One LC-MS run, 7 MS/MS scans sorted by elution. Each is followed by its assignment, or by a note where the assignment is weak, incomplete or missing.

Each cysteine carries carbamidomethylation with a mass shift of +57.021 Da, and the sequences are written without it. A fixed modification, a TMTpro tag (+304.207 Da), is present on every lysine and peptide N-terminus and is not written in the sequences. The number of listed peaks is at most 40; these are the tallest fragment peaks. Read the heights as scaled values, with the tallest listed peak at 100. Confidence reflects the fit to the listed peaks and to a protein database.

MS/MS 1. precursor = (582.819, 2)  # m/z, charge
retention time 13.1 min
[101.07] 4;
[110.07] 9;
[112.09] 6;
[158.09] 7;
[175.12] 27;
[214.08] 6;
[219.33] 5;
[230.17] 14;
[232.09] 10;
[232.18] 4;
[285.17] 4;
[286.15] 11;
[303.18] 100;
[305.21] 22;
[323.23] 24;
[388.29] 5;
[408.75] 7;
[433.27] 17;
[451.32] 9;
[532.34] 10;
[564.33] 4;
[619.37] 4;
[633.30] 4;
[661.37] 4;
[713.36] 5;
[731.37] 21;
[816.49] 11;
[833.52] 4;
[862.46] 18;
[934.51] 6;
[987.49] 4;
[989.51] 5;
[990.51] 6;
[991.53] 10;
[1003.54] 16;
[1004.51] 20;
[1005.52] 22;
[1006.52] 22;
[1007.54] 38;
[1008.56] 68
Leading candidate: QVSQDQR
Certainty: 99%
PTMs: only the fixed ones; Theoretical neutral mass: 1163.6219 Da; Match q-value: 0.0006; Precursor neutral mass: 1163.623 Da; Order not fixed by the main ion series: Q4-D5
Annotation: 101.07 Imm-Q; 112.09 Imm-R-17; 158.09 y1-17; 175.12 y1; 285.17 y2-18; 286.15 y2-17; 303.18 y2; 305.21 whole tag; 433.27 b1; 532.34 b2; 619.37 b3; 633.30 y5; 862.46 b5

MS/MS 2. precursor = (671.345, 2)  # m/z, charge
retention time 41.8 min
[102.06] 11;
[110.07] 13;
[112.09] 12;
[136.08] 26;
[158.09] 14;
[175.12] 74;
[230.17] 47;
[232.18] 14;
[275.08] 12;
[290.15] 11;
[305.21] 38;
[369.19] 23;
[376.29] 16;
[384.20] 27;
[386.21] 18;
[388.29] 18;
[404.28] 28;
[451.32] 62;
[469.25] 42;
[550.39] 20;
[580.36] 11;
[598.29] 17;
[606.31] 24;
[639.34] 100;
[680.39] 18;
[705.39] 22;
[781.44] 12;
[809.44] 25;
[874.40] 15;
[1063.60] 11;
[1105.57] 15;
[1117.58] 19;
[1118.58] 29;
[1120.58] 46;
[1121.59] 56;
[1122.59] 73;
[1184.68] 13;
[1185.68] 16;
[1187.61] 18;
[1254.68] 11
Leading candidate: VFEEM(ox)PNR
Certainty: 99%
PTMs: oxidation on M5; Theoretical neutral mass: 1340.6719 Da; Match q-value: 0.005; Source protein: Small ribosomal subunit protein mS78 (rPPR3a) (At1g55890, Q9LG23); Precursor neutral mass: 1340.675 Da; Order not fixed by the main ion series: F2-E3, P6-N7
Annotation: 102.06 Imm-E; 112.09 Imm-R-17; 158.09 y1-17; 175.12 y1; 305.21 whole tag; 369.19 y3-17; 376.29 a1; 386.21 y3; 404.28 b1; 469.25 y4-64; 598.29 y5-64; 639.34 prec-64^2+; 680.39 b3; 781.44 a4; 809.44 b4; 874.40 y7-64

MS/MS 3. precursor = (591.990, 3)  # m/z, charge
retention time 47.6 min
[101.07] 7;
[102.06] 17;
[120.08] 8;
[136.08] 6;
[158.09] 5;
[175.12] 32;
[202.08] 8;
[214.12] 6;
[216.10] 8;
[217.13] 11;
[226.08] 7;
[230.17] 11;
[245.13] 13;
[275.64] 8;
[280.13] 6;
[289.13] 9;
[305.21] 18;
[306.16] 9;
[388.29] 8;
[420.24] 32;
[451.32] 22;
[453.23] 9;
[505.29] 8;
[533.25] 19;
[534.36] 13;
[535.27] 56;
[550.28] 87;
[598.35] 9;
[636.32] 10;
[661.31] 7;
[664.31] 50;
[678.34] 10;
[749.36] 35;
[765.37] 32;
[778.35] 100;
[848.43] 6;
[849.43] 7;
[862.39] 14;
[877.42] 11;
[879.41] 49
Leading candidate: AEEDVTNIM(ox)K
Certainty: 90%
PTMs: oxidation on M9; Theoretical neutral mass: 1772.9475 Da; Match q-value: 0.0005; Source protein: K(+) efflux antiporter 1, chloroplastic (KEA1, Q9ZTZ7); Precursor neutral mass: 1772.948 Da; Order not fixed by the main ion series: A1-E2, E3-D4, T6-I8
Annotation: 102.06 Imm-E; 305.21 whole tag; 451.32 y1; 505.29 b2; 534.36 y2-64; 598.35 y2; 749.36 b4; 848.43 b5

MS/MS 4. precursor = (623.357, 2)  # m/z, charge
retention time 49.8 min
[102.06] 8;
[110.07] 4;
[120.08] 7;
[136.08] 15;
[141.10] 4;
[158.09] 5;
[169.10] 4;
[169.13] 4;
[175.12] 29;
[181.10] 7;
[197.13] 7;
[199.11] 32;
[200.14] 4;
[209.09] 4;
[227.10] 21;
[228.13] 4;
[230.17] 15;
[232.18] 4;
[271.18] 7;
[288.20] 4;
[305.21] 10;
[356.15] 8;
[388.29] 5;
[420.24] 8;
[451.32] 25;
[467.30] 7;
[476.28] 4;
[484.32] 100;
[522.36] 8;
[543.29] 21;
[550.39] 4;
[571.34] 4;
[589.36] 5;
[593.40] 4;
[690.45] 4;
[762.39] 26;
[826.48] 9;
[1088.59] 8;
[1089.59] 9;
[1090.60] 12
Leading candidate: DLNDPLVR
Certainty: 80%
Competing matches: anything else (20%)
Precursor neutral mass: 1244.699 Da
Annotation: 158.09 y1-17; 175.12 y1; 305.21 whole tag; 420.24 b1; 467.30 y4-17; 484.32 y4; 762.39 b4; 826.48 y7

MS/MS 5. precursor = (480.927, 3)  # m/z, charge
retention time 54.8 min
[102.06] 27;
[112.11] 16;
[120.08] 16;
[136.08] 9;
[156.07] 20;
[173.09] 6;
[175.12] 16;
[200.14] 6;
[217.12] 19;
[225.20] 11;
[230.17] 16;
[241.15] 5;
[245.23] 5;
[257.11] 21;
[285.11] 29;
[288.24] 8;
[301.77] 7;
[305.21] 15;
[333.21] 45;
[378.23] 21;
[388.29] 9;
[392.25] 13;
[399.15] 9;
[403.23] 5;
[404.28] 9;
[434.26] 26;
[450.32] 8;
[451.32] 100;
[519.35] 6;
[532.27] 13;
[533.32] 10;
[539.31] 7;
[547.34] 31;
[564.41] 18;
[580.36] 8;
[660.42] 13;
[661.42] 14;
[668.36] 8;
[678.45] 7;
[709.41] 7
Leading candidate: SFEQIEVER
Certainty: 90%
PTMs: only the fixed ones; Theoretical neutral mass: 1439.7581 Da; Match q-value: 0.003; Source protein: Gamma carbonic anhydrase 2, mitochondrial (GAMMACA2, Q9C6B3); Precursor neutral mass: 1439.759 Da; Order not fixed by the main ion series: Q4-I5, V7-E8
Annotation: 102.06 Imm-E; 120.08 Imm-F; 175.12 y1; 305.21 whole tag; 392.25 b1; 403.23 y3; 532.27 y4; 539.31 b2; 668.36 b3

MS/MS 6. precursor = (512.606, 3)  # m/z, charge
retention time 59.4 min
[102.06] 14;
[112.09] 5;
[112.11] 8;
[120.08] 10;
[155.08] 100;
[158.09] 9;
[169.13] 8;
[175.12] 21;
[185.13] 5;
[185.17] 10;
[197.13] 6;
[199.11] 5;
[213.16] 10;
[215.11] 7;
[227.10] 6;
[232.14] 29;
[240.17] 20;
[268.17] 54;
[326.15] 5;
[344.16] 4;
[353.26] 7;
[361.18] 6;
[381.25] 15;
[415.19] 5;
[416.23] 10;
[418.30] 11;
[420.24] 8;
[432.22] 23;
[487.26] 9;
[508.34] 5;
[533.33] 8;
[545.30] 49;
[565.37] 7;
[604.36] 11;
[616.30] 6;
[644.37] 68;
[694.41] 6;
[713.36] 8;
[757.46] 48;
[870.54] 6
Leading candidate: LFEEPEAPGSR
Certainty: 90%
PTMs: only the fixed ones; Theoretical neutral mass: 1534.7952 Da; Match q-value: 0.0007; Precursor neutral mass: 1534.796 Da; Order not fixed by the main ion series: P8-S10
Annotation: 102.06 Imm-E; 112.09 Imm-R-17; 120.08 Imm-F; 158.09 y1-17; 175.12 y1; 416.23 y4; 418.30 b1; 487.26 y5; 565.37 b2; 616.30 y6; 694.41 b3; 713.36 y7

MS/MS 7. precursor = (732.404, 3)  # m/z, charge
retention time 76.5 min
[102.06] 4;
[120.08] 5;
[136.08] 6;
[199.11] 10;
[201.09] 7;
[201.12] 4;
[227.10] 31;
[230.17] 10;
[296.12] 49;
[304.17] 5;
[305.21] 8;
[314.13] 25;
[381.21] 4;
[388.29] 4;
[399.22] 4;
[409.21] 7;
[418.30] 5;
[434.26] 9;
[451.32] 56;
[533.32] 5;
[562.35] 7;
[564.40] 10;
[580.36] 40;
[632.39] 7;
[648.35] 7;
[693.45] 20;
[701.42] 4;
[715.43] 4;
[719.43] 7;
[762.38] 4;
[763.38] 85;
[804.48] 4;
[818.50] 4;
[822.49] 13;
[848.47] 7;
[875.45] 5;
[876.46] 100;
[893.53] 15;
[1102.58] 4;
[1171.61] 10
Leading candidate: EVDDIPESIAELEK
Certainty: 99%
PTMs: only the fixed ones; Theoretical neutral mass: 2194.1866 Da; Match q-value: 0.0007; Precursor neutral mass: 2194.190 Da; Order not fixed by the main ion series: P6-I9
Annotation: 102.06 Imm-E; 199.11 internal PE-28; 201.09 internal AE; 201.12 internal SI; 227.10 internal PE; 296.12 internal PES-18; 305.21 whole tag; 314.13 internal PES; 434.26 b1; 451.32 y1; 533.32 b2; 562.35 y2-18; 580.36 y2; 648.35 b3; 693.45 y3; 763.38 b4; 804.48 y4-18; 822.49 y4; 848.47 a5; 876.46 b5; 893.53 y5

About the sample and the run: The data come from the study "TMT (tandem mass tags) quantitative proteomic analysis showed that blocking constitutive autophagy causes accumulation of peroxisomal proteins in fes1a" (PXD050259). The sample comes from Arabidopsis thaliana. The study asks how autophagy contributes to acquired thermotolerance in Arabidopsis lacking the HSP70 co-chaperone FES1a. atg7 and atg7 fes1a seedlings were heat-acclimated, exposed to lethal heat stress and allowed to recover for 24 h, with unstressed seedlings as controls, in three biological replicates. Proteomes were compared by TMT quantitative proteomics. Sample details: material: seedlings; medium: MS solid medium. The protease used was trypsin. The measurements used Q Exactive HF as the mass spectrometer and HCD for fragmentation.